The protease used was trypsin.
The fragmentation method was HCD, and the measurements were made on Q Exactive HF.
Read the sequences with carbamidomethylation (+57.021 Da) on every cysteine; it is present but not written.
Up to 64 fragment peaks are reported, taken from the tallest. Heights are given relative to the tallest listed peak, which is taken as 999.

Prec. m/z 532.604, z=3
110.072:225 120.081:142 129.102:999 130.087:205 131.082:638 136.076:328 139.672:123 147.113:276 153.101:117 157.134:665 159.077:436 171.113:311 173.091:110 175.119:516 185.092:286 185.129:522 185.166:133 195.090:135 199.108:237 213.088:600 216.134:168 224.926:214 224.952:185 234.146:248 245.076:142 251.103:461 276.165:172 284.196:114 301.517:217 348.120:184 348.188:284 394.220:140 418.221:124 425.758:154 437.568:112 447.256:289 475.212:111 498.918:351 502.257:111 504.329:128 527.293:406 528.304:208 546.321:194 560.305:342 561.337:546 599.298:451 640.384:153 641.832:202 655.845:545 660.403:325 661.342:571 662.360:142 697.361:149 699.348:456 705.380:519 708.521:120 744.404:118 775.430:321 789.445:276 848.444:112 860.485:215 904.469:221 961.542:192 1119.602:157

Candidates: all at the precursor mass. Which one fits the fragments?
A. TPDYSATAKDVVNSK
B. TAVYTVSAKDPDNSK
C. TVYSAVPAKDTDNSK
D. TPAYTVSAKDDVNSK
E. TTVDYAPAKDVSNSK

Option A. b and y ions matched in the spectrum: 13 for A, 4 for B, 3 for C, 6 for D and 5 for E.

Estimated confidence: 99%
Peak assignments: y(1) = 147.113 | y(2) = 234.146 | y(3) = 348.188 | y(4) = 447.256 | y(5) = 546.321 | y(7) = 789.445 | y(8) = 860.485 | y(9) = 961.542 | y(11) = 1119.602 | y(11)++ = 560.305 | y(12)++ = 641.832 | y(13)++ = 699.348 | y(14)+++ = 498.918 | b(2) = 199.108 | y(1)-H2O = 129.102 | y(1)-NH3 = 130.087 | y(2)-H2O = 216.134 | a(2) = 171.113 | immonium Y = 136.076
Another precursor seems to contribute: SAEDVTALTR (2+, m/z 531.78): b(2) = 159.077 | y(1) = 175.119 | y(2) = 276.165 | y(5) = 561.337 | y(6) = 660.403 | y(7) = 775.430 | y(8) = 904.469